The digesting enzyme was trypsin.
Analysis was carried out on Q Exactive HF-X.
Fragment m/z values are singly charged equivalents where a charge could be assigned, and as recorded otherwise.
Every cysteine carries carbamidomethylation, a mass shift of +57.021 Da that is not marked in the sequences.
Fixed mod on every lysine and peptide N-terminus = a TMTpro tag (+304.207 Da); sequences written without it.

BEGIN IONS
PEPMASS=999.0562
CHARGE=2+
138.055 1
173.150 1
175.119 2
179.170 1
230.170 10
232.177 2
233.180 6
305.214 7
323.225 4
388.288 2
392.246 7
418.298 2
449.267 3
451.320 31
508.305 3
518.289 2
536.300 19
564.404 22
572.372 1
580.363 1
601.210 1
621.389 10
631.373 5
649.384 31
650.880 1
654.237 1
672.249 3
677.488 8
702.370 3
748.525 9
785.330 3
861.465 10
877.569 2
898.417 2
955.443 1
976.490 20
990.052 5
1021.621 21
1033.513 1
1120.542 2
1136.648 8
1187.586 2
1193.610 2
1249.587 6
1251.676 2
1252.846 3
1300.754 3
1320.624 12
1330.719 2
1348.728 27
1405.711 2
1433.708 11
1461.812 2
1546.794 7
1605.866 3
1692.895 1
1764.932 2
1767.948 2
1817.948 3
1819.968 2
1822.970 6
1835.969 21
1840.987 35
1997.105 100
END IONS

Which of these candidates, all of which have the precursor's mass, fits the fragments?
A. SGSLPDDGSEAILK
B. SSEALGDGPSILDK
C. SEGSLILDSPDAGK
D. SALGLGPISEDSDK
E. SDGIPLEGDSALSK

Answer: A
Matched b and y fragment ions: 23 for A, 4 for B, 4 for C, 4 for D and 4 for E.

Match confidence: 0.99
Fragment annotation: 1997.105 -> precursor, 649.384 -> b4, 451.320 -> y1, 1348.728 -> y10, 564.404 -> y2, 1021.621 -> y7, 976.490 -> b7, 536.300 -> b3, 1320.624 -> b11, 1433.708 -> b12, 621.389 -> a4, 861.465 -> b6, 748.525 -> y4, 1136.648 -> y8, 677.488 -> y3, 392.246 -> b1, 1546.794 -> b13, 305.214 -> whole tag, 1249.587 -> b10, 631.373 -> b4-18, 990.052 -> precursor-18^2+, 449.267 -> b2, 1605.866 -> y13, 508.305 -> a3, 1120.542 -> b9, 1330.719 -> y10-18, 1461.812 -> y11, 1251.676 -> y9, 877.569 -> y5, 518.289 -> b3-18, 1405.711 -> a12, 601.210 -> internal PDDGSE, 1033.513 -> b8